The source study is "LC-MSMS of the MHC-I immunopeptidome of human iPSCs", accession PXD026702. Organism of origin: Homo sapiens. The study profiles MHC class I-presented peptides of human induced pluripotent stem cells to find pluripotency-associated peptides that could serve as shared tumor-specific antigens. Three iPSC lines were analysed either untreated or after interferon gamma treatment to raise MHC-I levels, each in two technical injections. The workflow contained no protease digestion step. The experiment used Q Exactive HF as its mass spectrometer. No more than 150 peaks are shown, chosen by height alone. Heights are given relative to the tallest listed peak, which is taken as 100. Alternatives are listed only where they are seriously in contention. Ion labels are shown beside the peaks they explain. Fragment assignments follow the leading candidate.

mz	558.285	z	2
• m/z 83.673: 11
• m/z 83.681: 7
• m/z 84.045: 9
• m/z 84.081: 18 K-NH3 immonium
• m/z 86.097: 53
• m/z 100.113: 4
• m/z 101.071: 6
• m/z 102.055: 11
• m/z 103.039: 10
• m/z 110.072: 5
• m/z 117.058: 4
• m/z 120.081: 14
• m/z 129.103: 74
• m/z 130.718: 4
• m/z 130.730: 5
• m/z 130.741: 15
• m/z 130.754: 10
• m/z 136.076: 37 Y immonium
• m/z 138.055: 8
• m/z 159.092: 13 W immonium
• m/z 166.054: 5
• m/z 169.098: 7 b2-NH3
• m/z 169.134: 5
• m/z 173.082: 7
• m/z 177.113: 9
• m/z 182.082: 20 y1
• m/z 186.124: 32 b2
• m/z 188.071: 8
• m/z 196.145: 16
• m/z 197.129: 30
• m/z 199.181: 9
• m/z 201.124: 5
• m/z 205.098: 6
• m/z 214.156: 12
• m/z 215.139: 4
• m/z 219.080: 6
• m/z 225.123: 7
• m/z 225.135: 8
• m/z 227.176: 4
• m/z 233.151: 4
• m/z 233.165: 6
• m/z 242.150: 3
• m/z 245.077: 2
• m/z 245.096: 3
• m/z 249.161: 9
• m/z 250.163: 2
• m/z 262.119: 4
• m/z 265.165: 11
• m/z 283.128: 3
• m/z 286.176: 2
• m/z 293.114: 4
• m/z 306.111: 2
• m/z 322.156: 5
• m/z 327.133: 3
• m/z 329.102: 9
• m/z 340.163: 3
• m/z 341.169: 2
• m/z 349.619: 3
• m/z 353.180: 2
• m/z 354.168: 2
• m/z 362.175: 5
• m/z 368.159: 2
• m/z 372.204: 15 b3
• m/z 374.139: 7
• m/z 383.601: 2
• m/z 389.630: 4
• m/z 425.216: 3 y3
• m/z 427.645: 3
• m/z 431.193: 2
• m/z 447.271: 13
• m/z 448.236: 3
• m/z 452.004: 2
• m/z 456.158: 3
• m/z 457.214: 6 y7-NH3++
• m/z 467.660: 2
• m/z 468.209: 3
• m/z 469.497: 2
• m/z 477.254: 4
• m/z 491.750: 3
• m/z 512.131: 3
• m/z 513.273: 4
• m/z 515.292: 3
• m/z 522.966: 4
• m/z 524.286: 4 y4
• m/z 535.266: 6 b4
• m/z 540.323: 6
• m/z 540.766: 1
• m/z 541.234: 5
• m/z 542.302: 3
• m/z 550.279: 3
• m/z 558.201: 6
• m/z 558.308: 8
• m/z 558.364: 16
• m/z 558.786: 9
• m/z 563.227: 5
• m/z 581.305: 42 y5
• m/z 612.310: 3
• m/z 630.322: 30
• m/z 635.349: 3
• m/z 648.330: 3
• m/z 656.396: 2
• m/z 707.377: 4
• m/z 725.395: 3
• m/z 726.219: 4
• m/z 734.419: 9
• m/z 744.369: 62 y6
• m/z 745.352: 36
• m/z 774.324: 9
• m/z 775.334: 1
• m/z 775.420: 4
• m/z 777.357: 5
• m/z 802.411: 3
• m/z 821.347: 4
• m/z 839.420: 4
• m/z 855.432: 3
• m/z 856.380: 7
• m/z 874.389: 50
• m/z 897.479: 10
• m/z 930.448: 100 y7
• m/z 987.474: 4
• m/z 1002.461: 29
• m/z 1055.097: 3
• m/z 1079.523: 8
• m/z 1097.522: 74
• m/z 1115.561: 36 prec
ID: GKWYGVRSY
Probability: 0.99
Theoretical neutral mass: 1114.5560 Da
Backbone bonds with an ion: 6 of 8
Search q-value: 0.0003
Taxon: Homo sapiens